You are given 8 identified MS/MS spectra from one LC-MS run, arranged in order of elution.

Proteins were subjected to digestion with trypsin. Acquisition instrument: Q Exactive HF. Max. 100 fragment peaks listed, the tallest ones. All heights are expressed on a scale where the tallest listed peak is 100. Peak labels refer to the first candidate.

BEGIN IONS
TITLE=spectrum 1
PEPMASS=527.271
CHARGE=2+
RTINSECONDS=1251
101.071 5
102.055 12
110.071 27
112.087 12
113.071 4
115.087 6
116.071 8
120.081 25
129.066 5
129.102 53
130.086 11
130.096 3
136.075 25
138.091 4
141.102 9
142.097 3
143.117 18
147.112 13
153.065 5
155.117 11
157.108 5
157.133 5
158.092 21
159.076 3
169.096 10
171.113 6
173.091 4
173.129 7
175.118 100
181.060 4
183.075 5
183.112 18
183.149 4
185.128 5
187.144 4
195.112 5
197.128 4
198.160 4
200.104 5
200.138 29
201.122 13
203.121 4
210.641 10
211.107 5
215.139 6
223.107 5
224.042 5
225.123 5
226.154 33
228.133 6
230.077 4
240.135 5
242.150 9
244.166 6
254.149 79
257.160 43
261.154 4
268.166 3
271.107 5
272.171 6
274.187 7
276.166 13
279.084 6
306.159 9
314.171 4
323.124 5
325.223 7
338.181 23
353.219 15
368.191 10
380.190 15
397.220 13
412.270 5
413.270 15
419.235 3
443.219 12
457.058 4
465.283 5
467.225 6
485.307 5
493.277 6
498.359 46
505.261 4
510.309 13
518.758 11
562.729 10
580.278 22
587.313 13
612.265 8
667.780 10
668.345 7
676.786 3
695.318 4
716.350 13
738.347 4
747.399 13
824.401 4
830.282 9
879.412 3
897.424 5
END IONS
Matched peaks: y1 +R 175.118; y2 +Y 338.181; y3 +E 467.225; y7 897.424; b5 587.313; b6 +E 716.350; b7 +Y 879.412; y1-H2O 157.108; y1-NH3 158.092; b4-NH3^2+ 228.133; prec-NH3^2+ 518.758; immonium E 102.055; immonium R-NH3 112.087; immonium Y 136.075
Candidate: RTTLDEYR [0.95]
Neutral mass: 1052.527 Da

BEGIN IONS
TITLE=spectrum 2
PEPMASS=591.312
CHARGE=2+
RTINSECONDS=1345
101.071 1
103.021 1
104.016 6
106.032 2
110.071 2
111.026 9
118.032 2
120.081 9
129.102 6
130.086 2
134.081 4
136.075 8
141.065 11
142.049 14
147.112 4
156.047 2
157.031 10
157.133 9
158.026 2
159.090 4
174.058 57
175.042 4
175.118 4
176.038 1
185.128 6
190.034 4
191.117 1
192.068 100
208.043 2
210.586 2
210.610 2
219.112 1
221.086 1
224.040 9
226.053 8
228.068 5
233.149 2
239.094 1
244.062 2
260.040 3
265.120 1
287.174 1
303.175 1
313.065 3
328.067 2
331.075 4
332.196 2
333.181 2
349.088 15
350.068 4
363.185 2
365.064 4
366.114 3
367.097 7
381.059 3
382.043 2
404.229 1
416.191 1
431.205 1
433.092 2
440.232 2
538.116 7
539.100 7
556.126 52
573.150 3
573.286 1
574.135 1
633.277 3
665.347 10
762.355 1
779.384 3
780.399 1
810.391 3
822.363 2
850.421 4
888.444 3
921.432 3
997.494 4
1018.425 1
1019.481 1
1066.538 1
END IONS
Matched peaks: y1 +R 175.118; y2 +Q 303.175; y3 +H 440.232; y5 +PQ 665.347; y5^2+ 333.181; y6 +N 779.384; y7 +A 850.421; y8 +F 997.494; b2 +AL 185.128; b3 +F 332.196; y6-NH3 762.355; a2 157.133; immonium Q 101.071; immonium H 110.071; immonium F 120.081
Candidate: ALFANPQHQR [0.90]
Neutral mass: 1180.609 Da

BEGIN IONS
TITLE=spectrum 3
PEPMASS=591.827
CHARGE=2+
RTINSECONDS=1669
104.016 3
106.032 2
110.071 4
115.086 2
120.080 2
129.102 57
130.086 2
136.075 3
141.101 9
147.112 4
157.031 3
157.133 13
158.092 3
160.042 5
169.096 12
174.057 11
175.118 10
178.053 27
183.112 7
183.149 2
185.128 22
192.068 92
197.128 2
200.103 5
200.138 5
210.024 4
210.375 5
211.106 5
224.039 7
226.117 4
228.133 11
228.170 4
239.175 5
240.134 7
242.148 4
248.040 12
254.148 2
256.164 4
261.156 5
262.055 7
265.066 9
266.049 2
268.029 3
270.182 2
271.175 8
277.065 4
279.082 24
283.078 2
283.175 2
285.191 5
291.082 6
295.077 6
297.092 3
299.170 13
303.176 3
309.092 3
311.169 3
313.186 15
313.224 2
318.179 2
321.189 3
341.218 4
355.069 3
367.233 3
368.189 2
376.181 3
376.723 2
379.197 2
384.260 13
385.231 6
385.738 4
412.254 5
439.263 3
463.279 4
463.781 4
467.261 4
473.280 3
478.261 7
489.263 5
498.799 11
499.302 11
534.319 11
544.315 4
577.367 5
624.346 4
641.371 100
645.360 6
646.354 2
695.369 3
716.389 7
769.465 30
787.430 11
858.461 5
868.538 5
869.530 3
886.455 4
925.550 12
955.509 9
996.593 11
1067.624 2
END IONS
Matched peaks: y1 +K 147.112; y2 +N 261.156; y3 +D 376.181; y4 +I 489.263; y6 +GV 645.360; y7 +A 716.389; y8 +A 787.430; y9 +A 858.461; y10 +P 955.509; y10^2+ 478.261; b2 +LN 228.133; b5 +PAA 467.261; y1-H2O 129.102; y1-NH3 130.086; b2-NH3 211.106; b4-NH3 379.197; a2 200.138; a5 439.263
Candidate: LNPAAAGVIDNK [0.90]
Neutral mass: 1181.639 Da

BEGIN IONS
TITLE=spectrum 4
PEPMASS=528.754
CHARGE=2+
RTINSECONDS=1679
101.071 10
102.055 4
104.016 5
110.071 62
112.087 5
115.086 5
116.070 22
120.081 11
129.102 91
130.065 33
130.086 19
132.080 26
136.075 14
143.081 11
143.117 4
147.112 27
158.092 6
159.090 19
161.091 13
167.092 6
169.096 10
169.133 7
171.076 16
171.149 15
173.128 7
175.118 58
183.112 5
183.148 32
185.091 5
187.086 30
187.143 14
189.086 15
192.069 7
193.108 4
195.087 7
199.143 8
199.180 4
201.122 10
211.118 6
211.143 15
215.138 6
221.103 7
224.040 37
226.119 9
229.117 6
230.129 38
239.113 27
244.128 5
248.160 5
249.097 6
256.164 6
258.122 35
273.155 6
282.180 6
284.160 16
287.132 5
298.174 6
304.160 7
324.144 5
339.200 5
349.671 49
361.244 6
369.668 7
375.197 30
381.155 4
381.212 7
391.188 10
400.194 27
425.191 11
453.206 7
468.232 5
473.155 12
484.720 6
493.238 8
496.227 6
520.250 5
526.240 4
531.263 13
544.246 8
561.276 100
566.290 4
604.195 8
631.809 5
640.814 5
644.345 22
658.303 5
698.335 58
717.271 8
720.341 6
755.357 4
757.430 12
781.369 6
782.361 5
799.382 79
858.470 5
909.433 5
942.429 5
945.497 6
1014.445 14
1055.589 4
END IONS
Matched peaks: y1 +R 175.118; y2 +E 304.160; y3 +A 375.197; y4 +W 561.276; y5 +H 698.335; y5^2+ 349.671; y6 +T 799.382; y6^2+ 400.194; y7^2+ +W 493.238; b2 +AW 258.122; b4 +TH 496.227; y1-NH3 158.092; y2-NH3 287.132; y4-NH3 544.246; y6-H2O 781.369; y6-NH3 782.361; y6-H2O^2+ 391.188; y7-NH3^2+ 484.720; a2 230.129; a4 468.232; int. TH-CO 211.118; int. TH-H2O 221.103; int. TH 239.113; int. HW 324.144; int. WTH 425.191; immonium E 102.055; immonium H 110.071; immonium R-NH3 112.087; immonium W 159.090
Candidate: AWTHWAER [0.99]
Neutral mass: 1055.493 Da

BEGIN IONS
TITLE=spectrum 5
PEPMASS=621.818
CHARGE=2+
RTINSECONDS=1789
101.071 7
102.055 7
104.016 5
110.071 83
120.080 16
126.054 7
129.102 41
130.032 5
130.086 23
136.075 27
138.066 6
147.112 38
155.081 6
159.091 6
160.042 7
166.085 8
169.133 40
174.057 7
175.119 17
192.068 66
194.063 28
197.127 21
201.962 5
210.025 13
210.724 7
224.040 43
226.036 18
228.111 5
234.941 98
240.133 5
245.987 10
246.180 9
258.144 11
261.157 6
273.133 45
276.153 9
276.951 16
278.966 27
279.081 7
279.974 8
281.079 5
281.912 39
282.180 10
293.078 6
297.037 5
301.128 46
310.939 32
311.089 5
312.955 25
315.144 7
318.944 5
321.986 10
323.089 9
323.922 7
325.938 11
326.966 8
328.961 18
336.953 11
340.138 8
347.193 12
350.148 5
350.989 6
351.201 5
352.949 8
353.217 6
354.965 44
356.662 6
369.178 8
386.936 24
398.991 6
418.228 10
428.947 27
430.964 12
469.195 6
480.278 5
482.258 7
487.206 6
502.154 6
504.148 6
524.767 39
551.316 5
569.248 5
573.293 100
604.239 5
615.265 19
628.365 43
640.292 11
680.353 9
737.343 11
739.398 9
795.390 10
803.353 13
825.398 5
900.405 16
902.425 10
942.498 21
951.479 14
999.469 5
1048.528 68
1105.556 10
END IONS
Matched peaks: y1 +K 147.112; y2 +E 276.153; y3 +A 347.193; y4 +A 418.228; y6 +PL 628.365; y8 +WQ 942.498; y9 +Y 1105.556; b2 +HY 301.128; b3 +W 487.206; b4 +Q 615.265; b5^2+ +P 356.662; b6 +L 825.398; y1-H2O 129.102; y1-NH3 130.086; y2-H2O 258.144; y7-NH3 739.398; b3-H2O 469.195; a2 273.133; int. PLA 282.180; int. PLAA 353.217; int. PLAAE 482.258; immonium Q 101.071; immonium E 102.055; immonium H 110.071; immonium Y 136.075; immonium W 159.091
Candidate: HYWQPLAAEK [0.99]
Neutral mass: 1241.621 Da

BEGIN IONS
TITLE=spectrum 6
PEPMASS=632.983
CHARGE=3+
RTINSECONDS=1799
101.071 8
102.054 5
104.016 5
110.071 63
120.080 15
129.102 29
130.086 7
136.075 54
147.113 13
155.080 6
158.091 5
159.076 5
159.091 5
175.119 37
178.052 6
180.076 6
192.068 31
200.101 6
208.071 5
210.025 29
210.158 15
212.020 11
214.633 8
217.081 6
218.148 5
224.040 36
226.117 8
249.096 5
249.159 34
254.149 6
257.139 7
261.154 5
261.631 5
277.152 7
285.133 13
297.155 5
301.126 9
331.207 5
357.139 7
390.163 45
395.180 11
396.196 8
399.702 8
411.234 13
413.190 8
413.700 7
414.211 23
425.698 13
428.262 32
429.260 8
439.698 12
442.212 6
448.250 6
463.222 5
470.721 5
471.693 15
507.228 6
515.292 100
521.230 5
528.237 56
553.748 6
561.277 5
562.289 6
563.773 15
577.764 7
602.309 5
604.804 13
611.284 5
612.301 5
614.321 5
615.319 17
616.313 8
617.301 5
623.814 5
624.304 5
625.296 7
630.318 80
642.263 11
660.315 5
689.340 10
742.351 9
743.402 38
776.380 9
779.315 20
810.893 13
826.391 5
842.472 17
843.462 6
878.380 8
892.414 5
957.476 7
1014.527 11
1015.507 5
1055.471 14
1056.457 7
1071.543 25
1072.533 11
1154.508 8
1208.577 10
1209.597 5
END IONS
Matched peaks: y1 +R 175.119; y3 +GV 331.207; y4 +P 428.262; y4^2+ 214.633; y5 +S 515.292; y6 +D 630.318; y7 +I 743.402; y8 +V 842.472; y10 +GD 1014.527; y11 +G 1071.543; y12^2+ +H 604.804; y15^2+ +HFQ 810.893; y16^2+ +Y 892.414; b2 +LY 277.152; b3 +H 414.211; b4 +F 561.277; b5 +Q 689.340; b6 +H 826.391; b6^2+ 413.700; b7^2+ +G 442.212; b8^2+ +G 470.721; b9 +D 1055.471; b9^2+ 528.237; b10^2+ +V 577.764; y1-NH3 158.091; y4-NH3 411.234; y6-H2O 612.301; y13-NH3^2+ 660.315; b3-H2O 396.196; a2 249.159; int. PG 155.080; int. PGV 254.149; int. HF-CO 257.139; int. HF 285.133; int. YH 301.126; int. DSPG 357.139; int. HFQ 413.190; immonium Q 101.071; immonium H 110.071; immonium F 120.080; immonium Y 136.075
Candidate: LYHFQHGGDVIDSPGVR [0.99]
Neutral mass: 1895.927 Da

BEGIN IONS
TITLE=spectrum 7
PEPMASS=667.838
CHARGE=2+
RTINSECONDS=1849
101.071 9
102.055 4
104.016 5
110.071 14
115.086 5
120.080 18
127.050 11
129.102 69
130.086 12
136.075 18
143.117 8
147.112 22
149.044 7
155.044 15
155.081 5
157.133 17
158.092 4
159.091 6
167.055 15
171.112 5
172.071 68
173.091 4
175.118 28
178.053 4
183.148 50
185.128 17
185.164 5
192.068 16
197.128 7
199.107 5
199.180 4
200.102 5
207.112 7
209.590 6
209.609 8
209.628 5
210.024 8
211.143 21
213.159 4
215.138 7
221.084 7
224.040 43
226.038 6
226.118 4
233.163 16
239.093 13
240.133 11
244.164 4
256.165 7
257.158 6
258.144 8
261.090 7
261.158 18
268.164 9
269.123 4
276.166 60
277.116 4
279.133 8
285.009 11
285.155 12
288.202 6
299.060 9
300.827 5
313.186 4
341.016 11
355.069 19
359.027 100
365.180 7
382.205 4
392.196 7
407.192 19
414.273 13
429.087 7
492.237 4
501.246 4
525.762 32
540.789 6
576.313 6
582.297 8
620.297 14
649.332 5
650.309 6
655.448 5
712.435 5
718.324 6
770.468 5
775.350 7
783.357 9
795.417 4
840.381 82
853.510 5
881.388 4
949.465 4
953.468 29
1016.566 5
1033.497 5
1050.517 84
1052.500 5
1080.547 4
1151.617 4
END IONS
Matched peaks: y1 +R 175.118; y2 +T 276.166; y4 +TD 492.237; y5 +Q 620.297; y6 +Y 783.357; y7 +G 840.381; y8 +I 953.468; y9 +P 1050.517; y9^2+ 525.762; y10^2+ +L 582.297; b2 +GN 172.071; b3 +L 285.155; b4 +P 382.205; y1-NH3 158.092; y9-NH3 1033.497; b2-NH3 155.044; b4-NH3 365.180; a3 257.158; int. PIG 268.164; immonium Q 101.071; immonium Y 136.075
Candidate: GNLPIGYQTDTR [0.99]
Neutral mass: 1333.661 Da

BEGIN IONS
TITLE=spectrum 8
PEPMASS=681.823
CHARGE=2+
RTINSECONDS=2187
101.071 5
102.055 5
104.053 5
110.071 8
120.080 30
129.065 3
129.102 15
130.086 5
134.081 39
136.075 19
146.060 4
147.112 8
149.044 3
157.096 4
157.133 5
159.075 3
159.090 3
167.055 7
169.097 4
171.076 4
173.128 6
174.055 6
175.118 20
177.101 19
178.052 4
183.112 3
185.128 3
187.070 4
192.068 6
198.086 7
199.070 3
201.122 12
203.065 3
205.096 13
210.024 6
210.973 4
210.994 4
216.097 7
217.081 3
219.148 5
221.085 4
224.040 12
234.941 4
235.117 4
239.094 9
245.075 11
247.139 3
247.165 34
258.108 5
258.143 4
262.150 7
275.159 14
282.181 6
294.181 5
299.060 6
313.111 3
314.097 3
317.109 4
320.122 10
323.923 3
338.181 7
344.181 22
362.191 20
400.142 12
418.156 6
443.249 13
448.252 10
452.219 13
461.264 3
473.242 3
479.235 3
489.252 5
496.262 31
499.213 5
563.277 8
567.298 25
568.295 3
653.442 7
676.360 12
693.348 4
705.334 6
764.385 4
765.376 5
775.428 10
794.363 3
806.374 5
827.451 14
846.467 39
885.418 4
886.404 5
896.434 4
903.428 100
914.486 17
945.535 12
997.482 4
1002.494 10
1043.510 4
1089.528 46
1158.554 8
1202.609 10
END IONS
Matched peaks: y1 +R 175.118; y2 +S 262.150; y4 +PH 496.262; y5 +A 567.298; y7 +FL 827.451; y8 +S 914.486; y10 +DE 1158.554; b2 +GF 205.096; b3 +D 320.122; y4-NH3 479.235; a2 177.101; int. LAP 282.181; immonium E 102.055; immonium H 110.071; immonium F 120.080
Candidate: GFDESFLAPHSR [0.99]
Neutral mass: 1361.631 Da